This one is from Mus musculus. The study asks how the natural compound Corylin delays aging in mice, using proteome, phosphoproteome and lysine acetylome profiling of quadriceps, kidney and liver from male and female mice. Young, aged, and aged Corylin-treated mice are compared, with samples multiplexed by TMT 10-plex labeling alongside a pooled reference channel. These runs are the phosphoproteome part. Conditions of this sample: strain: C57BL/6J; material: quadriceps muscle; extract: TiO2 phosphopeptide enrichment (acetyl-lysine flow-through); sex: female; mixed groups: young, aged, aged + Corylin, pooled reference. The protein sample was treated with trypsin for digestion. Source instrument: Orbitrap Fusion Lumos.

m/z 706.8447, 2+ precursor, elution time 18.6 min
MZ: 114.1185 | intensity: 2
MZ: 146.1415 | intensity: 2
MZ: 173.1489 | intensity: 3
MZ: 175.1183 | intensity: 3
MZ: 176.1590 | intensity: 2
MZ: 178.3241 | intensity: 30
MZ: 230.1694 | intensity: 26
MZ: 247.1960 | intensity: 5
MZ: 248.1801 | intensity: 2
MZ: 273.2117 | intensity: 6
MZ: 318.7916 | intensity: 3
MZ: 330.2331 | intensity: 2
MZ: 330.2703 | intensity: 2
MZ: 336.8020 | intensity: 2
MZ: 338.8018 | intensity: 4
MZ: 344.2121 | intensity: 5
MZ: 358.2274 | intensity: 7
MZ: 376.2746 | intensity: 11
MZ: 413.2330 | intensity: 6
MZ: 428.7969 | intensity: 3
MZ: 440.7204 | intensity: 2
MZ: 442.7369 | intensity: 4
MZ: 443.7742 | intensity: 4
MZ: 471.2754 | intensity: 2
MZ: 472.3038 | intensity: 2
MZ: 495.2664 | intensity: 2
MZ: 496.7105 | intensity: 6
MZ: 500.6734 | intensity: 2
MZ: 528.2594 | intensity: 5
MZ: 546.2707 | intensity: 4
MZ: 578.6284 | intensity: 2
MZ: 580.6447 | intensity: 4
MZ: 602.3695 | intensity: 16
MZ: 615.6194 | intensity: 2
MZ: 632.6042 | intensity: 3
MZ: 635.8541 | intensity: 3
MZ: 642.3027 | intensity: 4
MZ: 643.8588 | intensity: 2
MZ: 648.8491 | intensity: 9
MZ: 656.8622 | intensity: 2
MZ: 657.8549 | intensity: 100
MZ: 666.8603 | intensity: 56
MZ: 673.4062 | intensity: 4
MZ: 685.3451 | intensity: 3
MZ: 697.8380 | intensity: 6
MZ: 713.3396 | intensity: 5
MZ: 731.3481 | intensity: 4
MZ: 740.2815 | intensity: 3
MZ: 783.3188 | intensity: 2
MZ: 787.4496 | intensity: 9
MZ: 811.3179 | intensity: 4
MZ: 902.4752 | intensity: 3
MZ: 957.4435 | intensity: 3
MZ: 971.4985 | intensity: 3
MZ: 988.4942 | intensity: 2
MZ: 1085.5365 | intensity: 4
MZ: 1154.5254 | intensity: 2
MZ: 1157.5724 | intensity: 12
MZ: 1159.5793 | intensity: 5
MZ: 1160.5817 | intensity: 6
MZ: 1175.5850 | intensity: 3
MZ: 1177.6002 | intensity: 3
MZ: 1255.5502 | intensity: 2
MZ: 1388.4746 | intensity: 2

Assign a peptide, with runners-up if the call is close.
  [TMT6plex]-NS[Phospho]DNAPEK[TMT6plex] (99%)

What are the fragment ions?
tag ion = 230.1694 | b1 = 344.2121 | y1 = 376.2746 | b2-H3PO4 = 413.2330 | y6-H2O^2+ = 442.7369 | b3-H3PO4 = 528.2594 | y3 = 602.3695 | b4-H3PO4 = 642.3027 | prec-H3PO4^2+ = 657.8549 | y4 = 673.4062 | prec-H2O^2+ = 697.8380 | b5-H3PO4 = 713.3396 | b4 = 740.2815 | a5 = 783.3188 | y5 = 787.4496 | b5 = 811.3179 | y6 = 902.4752 | y7-H3PO4 = 971.4985

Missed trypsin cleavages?
It has none.

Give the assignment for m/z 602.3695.
The ion at m/z 602.3695 is y3, corresponding to the last 3 residues (PEK), charge 1+.